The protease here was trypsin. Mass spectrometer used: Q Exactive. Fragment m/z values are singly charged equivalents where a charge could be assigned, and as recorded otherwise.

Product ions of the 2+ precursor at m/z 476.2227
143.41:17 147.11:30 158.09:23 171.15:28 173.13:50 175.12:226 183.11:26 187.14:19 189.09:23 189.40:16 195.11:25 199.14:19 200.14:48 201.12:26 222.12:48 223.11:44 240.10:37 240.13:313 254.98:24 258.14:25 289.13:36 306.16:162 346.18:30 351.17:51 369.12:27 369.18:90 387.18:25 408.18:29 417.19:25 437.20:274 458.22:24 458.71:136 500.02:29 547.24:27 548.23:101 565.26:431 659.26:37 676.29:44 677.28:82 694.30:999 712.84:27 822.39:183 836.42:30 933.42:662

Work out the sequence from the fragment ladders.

For the precursor at m/z 476.2227 in charge state 2+, the neutral mass is 950.431 Da.

The y series is read from the C-terminus and starts from water plus a proton (19.018):
y1 175.12: +156.10 = R
y2 306.16: +131.04 = M
y3 437.20: +131.04 = M
y4 565.26: +128.06 = Q
y5 694.30: +129.04 = E
y6 822.39: +128.09 = K
Intact peptide (MH+) less the final y ion: 129.05 = E

b ladder as read from the N-terminus, with a proton (1.007) as the base:
b2 258.14: +257.13 = a gap consistent with A + W, or E + K, or R + T
b3 387.18: +129.04 = E

So the match is EKEQMMR, and its mass works out to 950.431 Da.

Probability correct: 0.99
Explained peaks: y5 (694.30), y4 (565.26), b2-H2O (240.13), y3 (437.20), y1 (175.12), y6 (822.39), y2 (306.16), y4-NH3 (548.23), b3-H2O (369.18), y5-NH3 (677.28), y5-H2O (676.29), y2-NH3 (289.13), b3 (387.18), b2 (258.14), y1-NH3 (158.09)